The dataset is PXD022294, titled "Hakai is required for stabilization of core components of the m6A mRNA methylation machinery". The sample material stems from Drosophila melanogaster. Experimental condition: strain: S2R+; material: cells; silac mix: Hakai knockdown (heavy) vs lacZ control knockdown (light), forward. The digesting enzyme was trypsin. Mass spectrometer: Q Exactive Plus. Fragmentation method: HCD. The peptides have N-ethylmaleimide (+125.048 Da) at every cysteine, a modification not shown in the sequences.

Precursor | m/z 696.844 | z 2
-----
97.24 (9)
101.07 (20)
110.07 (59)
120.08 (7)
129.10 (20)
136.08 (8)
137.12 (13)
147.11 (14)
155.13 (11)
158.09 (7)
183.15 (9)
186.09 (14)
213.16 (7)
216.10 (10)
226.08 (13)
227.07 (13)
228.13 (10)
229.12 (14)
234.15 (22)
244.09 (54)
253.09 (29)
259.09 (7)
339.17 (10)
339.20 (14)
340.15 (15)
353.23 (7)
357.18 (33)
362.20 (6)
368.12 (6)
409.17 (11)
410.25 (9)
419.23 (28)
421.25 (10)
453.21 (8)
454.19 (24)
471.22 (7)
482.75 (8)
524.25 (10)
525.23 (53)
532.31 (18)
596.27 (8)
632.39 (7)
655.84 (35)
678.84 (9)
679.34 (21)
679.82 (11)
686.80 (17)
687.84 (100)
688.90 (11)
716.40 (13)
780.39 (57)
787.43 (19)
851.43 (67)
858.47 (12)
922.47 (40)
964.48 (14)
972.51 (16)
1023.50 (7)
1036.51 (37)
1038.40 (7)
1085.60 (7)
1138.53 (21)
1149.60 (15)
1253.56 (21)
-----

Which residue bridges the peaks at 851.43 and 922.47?
Measured gap 71.04 versus residue mass 71.04: a match to alanine (A).

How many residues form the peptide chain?
A total of 13 residues.

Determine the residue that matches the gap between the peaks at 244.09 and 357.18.
Here the gap is 113.09, a match for leucine or isoleucine (L/I) with its residue mass of 113.08.

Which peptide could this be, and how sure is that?
QDLNAATM[+15.9949]LGQSK
Match confidence: very high, 99%

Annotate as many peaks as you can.
687.84 parent-H2O(2+)
851.43 y8
780.39 y7
244.09 b2
525.23 b5-NH3
922.47 y9
1036.51 y10
357.18 b3
419.23 y4
454.19 b4-NH3
234.15 y2
679.34 y6
101.07 a1
129.10 y1-H2O
787.43 y8-CH4SO
532.31 y5
972.51 y10-CH4SO
1149.60 y11
340.15 b3-NH3
229.12 int DL
147.11 y1
186.09 int NA
716.40 y7-CH4SO
226.08 b2-H2O
227.07 b2-NH3
858.47 y9-CH4SO
339.17 b3-H2O
228.13 int LN
216.10 a2
524.25 b5-H2O
453.21 b4-H2O
596.27 b6-NH3
158.09 int NA-CO
1085.60 y11-CH4SO
471.22 b4
362.20 y3